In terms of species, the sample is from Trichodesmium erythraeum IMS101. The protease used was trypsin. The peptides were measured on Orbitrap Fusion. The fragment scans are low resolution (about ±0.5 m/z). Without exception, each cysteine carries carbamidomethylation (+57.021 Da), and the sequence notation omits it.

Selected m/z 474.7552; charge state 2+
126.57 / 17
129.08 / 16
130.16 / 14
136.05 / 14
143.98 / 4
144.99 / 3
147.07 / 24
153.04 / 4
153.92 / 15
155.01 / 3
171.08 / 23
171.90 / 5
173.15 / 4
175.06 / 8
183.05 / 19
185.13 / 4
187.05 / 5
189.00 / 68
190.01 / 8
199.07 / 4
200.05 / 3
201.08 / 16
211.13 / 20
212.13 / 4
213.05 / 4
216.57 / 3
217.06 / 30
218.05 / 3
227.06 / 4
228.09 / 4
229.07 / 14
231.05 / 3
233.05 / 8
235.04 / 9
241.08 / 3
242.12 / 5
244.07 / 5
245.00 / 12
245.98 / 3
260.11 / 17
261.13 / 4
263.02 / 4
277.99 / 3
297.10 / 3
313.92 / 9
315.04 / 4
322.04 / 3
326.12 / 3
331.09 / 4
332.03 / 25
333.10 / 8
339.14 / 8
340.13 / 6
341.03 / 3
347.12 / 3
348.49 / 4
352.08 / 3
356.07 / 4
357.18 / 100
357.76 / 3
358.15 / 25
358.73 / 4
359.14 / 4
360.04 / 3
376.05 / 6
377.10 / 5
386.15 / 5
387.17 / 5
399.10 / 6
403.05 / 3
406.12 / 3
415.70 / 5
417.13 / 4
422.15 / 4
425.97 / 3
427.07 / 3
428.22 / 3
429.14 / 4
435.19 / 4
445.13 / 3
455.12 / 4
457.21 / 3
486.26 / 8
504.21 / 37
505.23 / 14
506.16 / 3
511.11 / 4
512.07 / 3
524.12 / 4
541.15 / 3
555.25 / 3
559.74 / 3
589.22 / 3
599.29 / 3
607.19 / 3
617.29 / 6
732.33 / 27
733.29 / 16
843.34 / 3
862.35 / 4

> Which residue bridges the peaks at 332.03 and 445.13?
For a gap of 113.10, the match is leucine or isoleucine (L/I), with residue mass 113.08.

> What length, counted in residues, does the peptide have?
The peptide is 8 residues long.

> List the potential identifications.
SEDIFPLK, 99%

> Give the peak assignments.
357.18 is y3, 189.00 is a2, 504.21 is y4, 217.06 is b2, 732.33 is y6, 332.03 is b3, 147.07 is y1, 260.11 is y2, 129.08 is y1-H2O, 733.29 is y6 13C, 505.23 is y4 13C, 313.92 is b3-H2O, 339.14 is y3-H2O, 617.29 is y5, 242.12 is y2-H2O, 199.07 is b2-H2O, 445.13 is b4